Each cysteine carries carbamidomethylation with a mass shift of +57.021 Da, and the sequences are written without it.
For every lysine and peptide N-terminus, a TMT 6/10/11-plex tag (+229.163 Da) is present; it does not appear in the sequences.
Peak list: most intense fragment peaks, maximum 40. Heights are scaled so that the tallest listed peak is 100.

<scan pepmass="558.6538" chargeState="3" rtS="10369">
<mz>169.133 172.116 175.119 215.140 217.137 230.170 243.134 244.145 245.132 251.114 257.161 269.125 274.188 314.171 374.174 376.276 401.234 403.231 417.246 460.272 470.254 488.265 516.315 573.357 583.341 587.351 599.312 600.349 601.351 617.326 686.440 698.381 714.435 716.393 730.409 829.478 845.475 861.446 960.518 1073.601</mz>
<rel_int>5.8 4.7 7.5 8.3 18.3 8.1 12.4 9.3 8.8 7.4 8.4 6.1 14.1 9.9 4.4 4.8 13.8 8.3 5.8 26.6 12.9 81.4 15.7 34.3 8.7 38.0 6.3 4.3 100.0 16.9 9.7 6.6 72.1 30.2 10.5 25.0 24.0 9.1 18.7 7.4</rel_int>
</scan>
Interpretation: GNSIIMLEALERV 0.99
PTMs: only the fixed ones
Formula: C70[13C]4H129N18[15N]O22S
Calculated monoisotopic mass: 1672.9385 Da
Backbone bonds with an ion: 10 of 12
Neutral mass: 1672.940 Da
Explained peaks: 601.351 -> b4 | 488.265 -> b3 | 714.435 -> b5 | 587.351 -> y5 | 573.357 -> a4 | 716.393 -> y6 | 460.272 -> a3 | 829.478 -> y7 | 845.475 -> b6 | 960.518 -> y8 | 217.137 -> int(IM-28) | 516.315 -> y4 | 274.188 -> y2 | 401.234 -> b2 | 470.254 -> b3-18 | 243.134 -> int(LE) | 314.171 -> int(LEA) | 686.440 -> a5 | 245.132 -> int(IM) | 583.341 -> b4-18 | 257.161 -> y2-17 | 215.140 -> int(LE-28) | 403.231 -> y3 | 230.170 -> whole tag | 1073.601 -> y9 | 698.381 -> y6-18 | 374.174 -> int(MLE)

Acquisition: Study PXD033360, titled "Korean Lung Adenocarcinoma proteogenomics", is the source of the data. Organism: Homo sapiens. The enzyme used for digestion was trypsin. MS instrument: Q Exactive | fragmentation: HCD.